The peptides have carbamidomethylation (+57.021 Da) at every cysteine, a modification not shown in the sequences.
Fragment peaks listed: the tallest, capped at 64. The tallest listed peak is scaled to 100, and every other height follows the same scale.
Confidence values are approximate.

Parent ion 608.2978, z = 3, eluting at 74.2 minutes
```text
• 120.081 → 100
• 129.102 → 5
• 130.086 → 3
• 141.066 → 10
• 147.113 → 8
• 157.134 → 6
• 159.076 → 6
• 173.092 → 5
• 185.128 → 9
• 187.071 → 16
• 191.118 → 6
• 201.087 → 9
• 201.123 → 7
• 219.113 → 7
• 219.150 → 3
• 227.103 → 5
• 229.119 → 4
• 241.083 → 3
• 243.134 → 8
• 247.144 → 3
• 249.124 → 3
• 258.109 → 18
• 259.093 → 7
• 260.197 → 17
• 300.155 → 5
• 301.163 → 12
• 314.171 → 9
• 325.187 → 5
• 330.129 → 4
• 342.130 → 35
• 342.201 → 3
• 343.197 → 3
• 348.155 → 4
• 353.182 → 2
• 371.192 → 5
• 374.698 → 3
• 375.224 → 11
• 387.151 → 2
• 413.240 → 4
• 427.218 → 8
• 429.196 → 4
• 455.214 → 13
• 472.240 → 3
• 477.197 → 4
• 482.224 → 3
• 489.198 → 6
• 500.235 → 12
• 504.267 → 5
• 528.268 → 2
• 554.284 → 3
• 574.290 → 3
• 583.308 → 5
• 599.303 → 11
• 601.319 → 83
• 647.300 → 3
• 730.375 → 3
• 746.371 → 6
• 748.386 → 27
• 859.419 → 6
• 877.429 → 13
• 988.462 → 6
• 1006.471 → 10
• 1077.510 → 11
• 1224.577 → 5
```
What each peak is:
imm F 120.081
y(1)-H2O 129.102
y(1)-NH3 130.086
y(1) 147.113
int AL-CO 157.134
a(2) 159.076
int AE-CO 173.092
int AL 185.128
b(2) 187.071
int FA-CO 191.118
int AE 201.087
int EV-CO 201.123
int FA 219.113
int VF-CO 219.150
int PE 227.103
int EV 229.119
int EE-H2O 241.083
int LE 243.134
int VF 247.144
b(3) 258.109
int EE 259.093
y(2) 260.197
int DAL 300.155
y(5)(2+) 301.163
int ALE 314.171
int AEE 330.129
int PED 342.130
int LEV 342.201
a(4) 343.197
int FAE 348.155
b(4)-H2O 353.182
b(4) 371.192
y(6)(2+) 374.698
y(3) 375.224
int ALEV 413.240
int DALE 429.196
int PEDL 455.214
a(5) 472.240
int FAEE 477.197
b(5)-H2O 482.224
int FPED 489.198
b(5) 500.235
y(4) 504.267
y(5)-H2O 583.308
b(6) 599.303
y(5) 601.319
y(6)-H2O 730.375
b(7) 746.371
y(6) 748.386
y(7)-H2O 859.419
y(7) 877.429
y(8)-H2O 988.462
y(8) 1006.471
y(9) 1077.510
y(10) 1224.577
Proposed sequence: ADALEVFAEEFPEDLK
ID confidence: 99%
Modified residues: none; Formula: C83H123N17O29; Calculated monoisotopic mass: 1821.8673 Da; Intensity explained: 94%; Cleavages seen: 14 of 15; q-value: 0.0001; Species: Dehalobacter restrictus; Measured neutral mass: 1821.872 Da; Residues whose order the peaks leave open: A1-D2

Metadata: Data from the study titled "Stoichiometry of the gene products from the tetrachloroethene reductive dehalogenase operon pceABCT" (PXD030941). Sample source (organism): Dehalobacter restrictus. Proteins were proteolysed with trypsin. Spectra were recorded on Orbitrap Exploris 480 using HCD fragmentation.